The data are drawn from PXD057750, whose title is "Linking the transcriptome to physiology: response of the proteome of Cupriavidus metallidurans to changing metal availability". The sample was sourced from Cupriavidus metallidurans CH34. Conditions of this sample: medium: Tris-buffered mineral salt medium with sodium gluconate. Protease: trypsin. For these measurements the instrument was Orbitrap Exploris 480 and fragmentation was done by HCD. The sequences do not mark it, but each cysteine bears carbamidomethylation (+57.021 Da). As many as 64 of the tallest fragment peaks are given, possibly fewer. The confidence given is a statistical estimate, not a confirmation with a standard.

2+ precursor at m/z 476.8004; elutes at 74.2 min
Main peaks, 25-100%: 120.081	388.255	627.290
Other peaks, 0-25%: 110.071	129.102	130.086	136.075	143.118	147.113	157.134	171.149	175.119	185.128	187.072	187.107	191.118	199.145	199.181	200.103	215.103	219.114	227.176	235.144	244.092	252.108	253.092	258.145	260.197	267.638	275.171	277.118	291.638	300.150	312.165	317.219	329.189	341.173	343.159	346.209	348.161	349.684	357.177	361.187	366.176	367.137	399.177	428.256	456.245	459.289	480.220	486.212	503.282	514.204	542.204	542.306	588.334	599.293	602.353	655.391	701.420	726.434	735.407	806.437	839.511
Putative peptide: LLALNVGPR
Assignment confidence: highly likely, 90%
Modified residues: none | Formula: C43H77N13O11 | Calculated mass: 951.5866 Da | Explained intensity: 12% | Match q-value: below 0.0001 | Species: Cupriavidus metallidurans | Neutral mass: 951.586 Da
Identified fragments:
y1 175.119
a2 199.181
b2 227.176
y3-NH3 312.165
y3 329.189
y4 428.256
y5 542.306
y6 655.391
y7 726.434
y8 839.511
Probably mixed in: FAFELAQK (2+, m/z 477.26): y1 147.113, b2 219.114, y2 275.171, y3 346.209, y5 588.334, y6 735.407, y7 806.437